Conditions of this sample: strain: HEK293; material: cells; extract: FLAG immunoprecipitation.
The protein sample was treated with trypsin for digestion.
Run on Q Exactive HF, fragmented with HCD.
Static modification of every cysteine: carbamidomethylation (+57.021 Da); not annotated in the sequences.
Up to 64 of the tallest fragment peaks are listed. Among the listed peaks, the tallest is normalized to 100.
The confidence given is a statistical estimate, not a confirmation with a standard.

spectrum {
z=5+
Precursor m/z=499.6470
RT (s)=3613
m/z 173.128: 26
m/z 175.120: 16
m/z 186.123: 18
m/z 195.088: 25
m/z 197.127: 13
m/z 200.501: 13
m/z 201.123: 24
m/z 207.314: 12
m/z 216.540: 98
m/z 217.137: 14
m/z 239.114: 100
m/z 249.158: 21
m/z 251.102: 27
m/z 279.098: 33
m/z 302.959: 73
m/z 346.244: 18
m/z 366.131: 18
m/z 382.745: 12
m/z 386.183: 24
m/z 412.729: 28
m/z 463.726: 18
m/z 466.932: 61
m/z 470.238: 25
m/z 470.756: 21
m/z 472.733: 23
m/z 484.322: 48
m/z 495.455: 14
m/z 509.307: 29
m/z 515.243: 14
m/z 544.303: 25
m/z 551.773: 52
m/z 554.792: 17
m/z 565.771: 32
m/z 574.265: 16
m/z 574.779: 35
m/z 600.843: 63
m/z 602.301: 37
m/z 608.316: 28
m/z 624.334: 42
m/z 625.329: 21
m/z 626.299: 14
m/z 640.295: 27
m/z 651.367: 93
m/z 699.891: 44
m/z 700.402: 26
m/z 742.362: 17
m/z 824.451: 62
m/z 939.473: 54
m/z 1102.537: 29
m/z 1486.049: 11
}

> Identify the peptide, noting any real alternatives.
THFGGGKTTGFGMIYDSLDYAKK
How sure: confident, 99%

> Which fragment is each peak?
346.24 y(3), 509.31 y(4), 624.33 y(5), 824.45 y(7), 412.73 y(7)^2, 939.47 y(8), 470.24 y(8)^2, 1102.54 y(9), 551.77 y(9)^2, 608.32 y(10)^2, 239.11 b(2), 386.18 b(3), 472.73 b(10)^2, 574.78 b(12)^2, 640.30 b(13)^2, 463.73 b(10)-H2O^2, 565.77 b(12)-H2O^2, 366.13 YDS internal

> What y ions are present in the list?
y3, y4, y5, y7, y8, y9 and y10.

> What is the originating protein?
Small ribosomal subunit protein eS24 (RPS24, P62847), residues 62 to 84.

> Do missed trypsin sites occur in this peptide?
2 missed, following K7 and K22.

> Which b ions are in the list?
b2, b3, b10, b12 and b13.